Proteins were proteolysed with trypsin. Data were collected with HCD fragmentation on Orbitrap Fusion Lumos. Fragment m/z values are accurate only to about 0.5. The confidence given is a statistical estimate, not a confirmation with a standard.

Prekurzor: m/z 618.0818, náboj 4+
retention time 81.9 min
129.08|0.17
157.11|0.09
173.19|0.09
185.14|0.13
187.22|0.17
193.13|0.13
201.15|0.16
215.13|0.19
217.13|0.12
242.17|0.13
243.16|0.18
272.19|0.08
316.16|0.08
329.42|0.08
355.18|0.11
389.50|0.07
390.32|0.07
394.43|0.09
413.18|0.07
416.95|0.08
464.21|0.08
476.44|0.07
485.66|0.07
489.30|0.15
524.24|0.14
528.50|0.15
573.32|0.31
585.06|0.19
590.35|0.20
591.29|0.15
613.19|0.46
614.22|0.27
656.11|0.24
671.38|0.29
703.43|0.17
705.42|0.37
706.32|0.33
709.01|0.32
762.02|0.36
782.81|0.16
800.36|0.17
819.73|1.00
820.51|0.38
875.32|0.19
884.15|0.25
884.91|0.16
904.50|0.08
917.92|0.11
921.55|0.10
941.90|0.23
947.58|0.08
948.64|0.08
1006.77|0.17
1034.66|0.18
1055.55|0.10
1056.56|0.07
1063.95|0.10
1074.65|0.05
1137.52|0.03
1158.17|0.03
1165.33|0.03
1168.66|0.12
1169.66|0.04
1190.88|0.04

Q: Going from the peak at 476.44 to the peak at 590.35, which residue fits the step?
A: Measured gap 113.91 versus residue mass 114.04: a match to asparagine (N).

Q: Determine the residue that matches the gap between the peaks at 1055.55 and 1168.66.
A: Here the gap is 113.11, a match for leucine or isoleucine (L/I) with its residue mass of 113.08.

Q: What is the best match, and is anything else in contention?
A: {"KIFSNLEDILQLHVGLNEQMK": "very likely, 90%"}

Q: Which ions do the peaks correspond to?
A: {"y9": 1055.55, "y9^2+": 528.50, "y10": 1168.66, "y10^2+": 585.06, "y10^3+": 390.32, "y12^2+": 705.42, "y13^2+": 762.02, "y14^2+": 819.73, "y15^2+": 884.15, "b2": 242.17, "b3": 389.50, "b4": 476.44, "b5": 590.35, "b6": 703.43, "b7^2+": 416.95, "b8": 947.58, "y1-H2O": 129.08, "b5-NH3": 573.32, "y9 M+1": 1056.56, "y10 M+1": 1169.66}

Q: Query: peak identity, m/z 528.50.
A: m/z 528.50: y9^2+, the last 9 residues (HVGLNEQMK), charge 2+.

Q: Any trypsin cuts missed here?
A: Yes; the enzyme missed 1, after K1.

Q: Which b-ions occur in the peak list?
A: b2, b3, b4, b5, b6, b7 and b8.

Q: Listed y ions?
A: y9, y10, y12, y13, y14 and y15.